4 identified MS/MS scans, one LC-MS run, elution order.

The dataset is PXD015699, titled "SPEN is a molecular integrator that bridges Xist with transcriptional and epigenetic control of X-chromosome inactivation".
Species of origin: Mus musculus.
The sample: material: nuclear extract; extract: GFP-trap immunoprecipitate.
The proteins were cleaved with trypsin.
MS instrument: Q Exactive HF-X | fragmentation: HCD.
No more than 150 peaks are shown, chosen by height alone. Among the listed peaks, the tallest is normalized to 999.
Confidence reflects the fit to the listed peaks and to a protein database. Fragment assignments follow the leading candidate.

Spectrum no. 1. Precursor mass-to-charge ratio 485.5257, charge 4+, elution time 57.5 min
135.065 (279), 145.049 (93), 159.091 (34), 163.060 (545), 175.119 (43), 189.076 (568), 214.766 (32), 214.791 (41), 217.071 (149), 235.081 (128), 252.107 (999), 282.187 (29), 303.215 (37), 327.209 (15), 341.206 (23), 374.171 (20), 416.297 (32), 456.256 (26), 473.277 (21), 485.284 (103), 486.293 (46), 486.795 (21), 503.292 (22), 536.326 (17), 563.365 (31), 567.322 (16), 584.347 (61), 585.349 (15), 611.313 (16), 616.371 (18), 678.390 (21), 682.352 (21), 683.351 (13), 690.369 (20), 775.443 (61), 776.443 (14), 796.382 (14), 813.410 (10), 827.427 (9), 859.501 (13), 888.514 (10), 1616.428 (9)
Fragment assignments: [(175.119, "y1"), (282.187, "y4++"), (563.365, "y4"), (611.313, "b5"), (616.371, "y10++"), (690.369, "b6-H2O")]
Shortlist:
* FTFKSPINEKPSLKFR, 0.90
Mods: none; Formula: C92H143N23O23; Monoisotopic mass: 1938.0727 Da

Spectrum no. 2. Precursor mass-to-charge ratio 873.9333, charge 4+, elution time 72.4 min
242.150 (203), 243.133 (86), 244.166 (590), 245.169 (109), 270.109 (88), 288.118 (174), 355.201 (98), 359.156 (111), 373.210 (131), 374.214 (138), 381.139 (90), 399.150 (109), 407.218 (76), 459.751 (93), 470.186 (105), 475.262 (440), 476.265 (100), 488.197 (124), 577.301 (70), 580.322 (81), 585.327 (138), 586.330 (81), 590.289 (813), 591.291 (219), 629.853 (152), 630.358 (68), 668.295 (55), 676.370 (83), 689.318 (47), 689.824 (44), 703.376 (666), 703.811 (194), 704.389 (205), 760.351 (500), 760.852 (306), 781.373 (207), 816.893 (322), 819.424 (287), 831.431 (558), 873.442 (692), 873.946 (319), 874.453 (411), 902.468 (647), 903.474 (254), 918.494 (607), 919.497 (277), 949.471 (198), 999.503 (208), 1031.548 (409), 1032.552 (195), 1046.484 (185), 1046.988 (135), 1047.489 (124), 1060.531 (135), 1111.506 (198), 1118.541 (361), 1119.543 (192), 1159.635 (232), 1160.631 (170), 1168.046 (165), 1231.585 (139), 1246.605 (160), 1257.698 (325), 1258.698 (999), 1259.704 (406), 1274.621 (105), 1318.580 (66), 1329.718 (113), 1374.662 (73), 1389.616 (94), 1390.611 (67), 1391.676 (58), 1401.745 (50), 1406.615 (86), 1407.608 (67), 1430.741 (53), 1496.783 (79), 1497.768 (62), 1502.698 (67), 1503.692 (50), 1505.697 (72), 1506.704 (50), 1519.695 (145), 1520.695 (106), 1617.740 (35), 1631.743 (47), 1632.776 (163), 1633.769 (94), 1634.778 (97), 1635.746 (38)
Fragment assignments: [(242.150, "int. LQ"), (243.133, "b2"), (270.109, "int. SEA-H2O"), (288.118, "int. SEA"), (374.214, "y3"), (407.218, "y7-H2O++"), (459.751, "b8++"), (475.262, "y4"), (476.265, "y4 13C"), (580.322, "b10++"), (585.327, "b5"), (586.330, "b5 13C"), (590.289, "y5"), (591.291, "y5 13C"), (703.376, "y6"), (781.373, "y27++++"), (819.424, "b7"), (831.431, "y7"), (902.468, "y8"), (903.474, "y8 13C"), (918.494, "b8"), (919.497, "b8 13C"), (1046.484, "y18++"), (1046.988, "y18++ 13C"), (1047.489, "y18++ 13C2"), (1118.541, "y10"), (1119.543, "y10 13C"), (1159.635, "b10"), (1160.631, "b10 13C"), (1246.605, "y11"), (1374.662, "y12"), (1505.697, "y13"), (1506.704, "y13 13C")]
Shortlist:
* LEKDVYAVLQLEAEEKEMQQSEAQIDTAQR, 0.99
Mods: none; Formula: C148H242N40O55S; Monoisotopic mass: 3491.7090 Da

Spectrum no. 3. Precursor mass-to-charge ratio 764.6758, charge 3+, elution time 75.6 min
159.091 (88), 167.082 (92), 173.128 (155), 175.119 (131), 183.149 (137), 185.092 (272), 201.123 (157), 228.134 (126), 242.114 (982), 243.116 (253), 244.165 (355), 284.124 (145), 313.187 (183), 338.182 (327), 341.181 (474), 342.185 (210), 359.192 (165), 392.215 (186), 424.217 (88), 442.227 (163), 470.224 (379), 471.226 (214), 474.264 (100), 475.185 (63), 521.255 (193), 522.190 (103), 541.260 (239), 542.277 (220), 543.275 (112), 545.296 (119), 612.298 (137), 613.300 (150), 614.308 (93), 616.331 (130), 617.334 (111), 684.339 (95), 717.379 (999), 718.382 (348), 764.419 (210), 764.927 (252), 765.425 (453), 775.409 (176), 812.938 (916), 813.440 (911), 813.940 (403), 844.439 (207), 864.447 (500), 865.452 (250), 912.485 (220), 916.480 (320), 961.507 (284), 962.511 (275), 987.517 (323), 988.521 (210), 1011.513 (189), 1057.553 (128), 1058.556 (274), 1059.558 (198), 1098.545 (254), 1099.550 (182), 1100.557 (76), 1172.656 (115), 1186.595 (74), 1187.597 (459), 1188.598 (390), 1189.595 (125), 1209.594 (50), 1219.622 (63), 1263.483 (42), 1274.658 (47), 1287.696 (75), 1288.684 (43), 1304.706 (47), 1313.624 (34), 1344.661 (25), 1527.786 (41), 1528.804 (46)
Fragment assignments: [(284.124, "int. PGE"), (359.192, "y7++"), (392.215, "y4"), (424.217, "y8-NH3++"), (470.224, "int. PVESG"), (471.226, "int. PVESG 13C"), (521.255, "y5"), (541.260, "y10-NH3++"), (717.379, "y7"), (718.382, "y7 13C"), (864.447, "y8"), (865.452, "y8 13C"), (1011.513, "y9"), (1098.545, "y10"), (1099.550, "y10 13C"), (1100.557, "y10 13C2"), (1263.483, "b12-H2O"), (1313.624, "y12")]
Shortlist:
* QMDFPGESSSQSFFPVESGTK, 0.90
Mods: none; Formula: C100H146N24O36S; Monoisotopic mass: 2291.0052 Da

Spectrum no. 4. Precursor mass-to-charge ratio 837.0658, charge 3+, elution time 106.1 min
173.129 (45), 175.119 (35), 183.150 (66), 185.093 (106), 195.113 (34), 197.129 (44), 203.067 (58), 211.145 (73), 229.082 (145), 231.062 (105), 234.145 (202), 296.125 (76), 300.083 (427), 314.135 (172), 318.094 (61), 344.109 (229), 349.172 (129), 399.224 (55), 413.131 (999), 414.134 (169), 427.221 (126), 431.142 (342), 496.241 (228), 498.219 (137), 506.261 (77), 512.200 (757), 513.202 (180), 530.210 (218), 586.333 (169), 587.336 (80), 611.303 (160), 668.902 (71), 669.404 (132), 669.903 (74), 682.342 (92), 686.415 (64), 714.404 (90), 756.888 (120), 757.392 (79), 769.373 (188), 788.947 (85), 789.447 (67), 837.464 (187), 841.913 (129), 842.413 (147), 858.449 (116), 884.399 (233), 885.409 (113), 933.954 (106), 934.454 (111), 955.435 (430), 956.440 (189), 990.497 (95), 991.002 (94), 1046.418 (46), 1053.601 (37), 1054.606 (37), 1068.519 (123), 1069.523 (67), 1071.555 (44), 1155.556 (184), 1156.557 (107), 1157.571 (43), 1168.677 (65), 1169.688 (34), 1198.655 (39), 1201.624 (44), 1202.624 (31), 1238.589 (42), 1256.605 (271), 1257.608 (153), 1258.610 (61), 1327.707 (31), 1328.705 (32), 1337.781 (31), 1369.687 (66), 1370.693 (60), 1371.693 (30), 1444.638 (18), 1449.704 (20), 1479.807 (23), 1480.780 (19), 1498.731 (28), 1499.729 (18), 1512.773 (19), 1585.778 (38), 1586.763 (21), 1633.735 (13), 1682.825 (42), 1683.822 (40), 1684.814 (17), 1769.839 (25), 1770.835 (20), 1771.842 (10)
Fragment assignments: [(183.150, "int. LP-CO"), (185.093, "int. PS"), (203.067, "int. DS"), (211.145, "int. LP"), (229.082, "b2"), (231.062, "int. DD"), (234.145, "y2"), (296.125, "int. PSE-H2O"), (300.083, "int. DDS-H2O"), (314.135, "int. PSE"), (318.094, "int. DDS"), (344.109, "b3"), (349.172, "y3"), (413.131, "b4-H2O"), (414.134, "b4-H2O 13C"), (427.221, "int. PSEI"), (431.142, "b4"), (496.241, "y4"), (498.219, "int. PSPSE"), (512.200, "b5-H2O"), (513.202, "b5-H2O 13C"), (530.210, "b5"), (611.303, "int. PSPSEI"), (682.342, "y6"), (769.373, "y7"), (841.913, "y16++"), (842.413, "y16++ 13C"), (884.399, "y8"), (885.409, "y8 13C"), (933.954, "y18++"), (934.454, "y18++ 13C"), (955.435, "y9"), (956.440, "y9 13C"), (990.497, "y19++"), (991.002, "y19++ 13C"), (1068.519, "y10"), (1069.523, "y10 13C"), (1155.556, "y11"), (1156.557, "y11 13C"), (1238.589, "y12-H2O"), (1256.605, "y12"), (1257.608, "y12 13C"), (1258.610, "y12 13C2"), (1369.687, "y13"), (1370.693, "y13 13C"), (1371.693, "y13 13C2"), (1498.731, "y14"), (1499.729, "y14 13C"), (1682.825, "y16"), (1683.822, "y16 13C"), (1684.814, "y16 13C2"), (1769.839, "y17"), (1770.835, "y17 13C"), (1771.842, "y17 13C2")]
Shortlist:
* [Acetyl]-ADDSVLPSPSEITSLADSSVFDSK, 0.99
Mods: acetylation on the N-terminus; Formula: C107H169N25O44; Monoisotopic mass: 2508.1755 Da